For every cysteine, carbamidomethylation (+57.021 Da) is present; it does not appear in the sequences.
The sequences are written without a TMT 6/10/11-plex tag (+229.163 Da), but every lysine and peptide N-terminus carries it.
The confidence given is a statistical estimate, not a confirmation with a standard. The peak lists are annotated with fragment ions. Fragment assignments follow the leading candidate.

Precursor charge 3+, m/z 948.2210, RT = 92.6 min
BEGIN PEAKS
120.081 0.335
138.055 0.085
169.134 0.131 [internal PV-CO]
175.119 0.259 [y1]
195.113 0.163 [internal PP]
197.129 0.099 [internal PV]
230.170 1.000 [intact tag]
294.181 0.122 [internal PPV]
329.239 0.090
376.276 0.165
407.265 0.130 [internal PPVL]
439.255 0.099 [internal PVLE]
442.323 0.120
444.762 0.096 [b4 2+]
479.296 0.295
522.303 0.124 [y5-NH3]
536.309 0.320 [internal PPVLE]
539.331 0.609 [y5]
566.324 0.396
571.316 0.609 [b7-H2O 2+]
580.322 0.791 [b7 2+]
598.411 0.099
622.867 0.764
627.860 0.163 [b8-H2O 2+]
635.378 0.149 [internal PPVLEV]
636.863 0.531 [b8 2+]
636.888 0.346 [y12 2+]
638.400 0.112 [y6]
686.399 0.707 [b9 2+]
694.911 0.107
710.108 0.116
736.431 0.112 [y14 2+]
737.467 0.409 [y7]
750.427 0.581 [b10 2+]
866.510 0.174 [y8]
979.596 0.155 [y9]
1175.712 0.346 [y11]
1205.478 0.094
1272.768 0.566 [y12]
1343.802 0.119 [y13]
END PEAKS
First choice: DKEGPSSIVQAPPVLEVVPPLGR
ID confidence: near certain, 99%
Calculated mass: 2841.6370 Da
Share of listed intensity explained: 77%
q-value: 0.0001
Protein's organism: Mus musculus
Order not fixed by the main ion series: D1-G4, P5-S7, P13-V14, P19-G22

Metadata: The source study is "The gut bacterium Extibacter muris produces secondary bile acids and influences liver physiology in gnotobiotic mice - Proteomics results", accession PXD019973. The origin of the sample is Mus musculus. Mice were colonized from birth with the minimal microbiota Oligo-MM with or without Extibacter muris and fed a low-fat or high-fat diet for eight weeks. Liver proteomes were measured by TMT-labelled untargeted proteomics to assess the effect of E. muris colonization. Digestion of the proteins employed trypsin. Spectra from Q Exactive HF.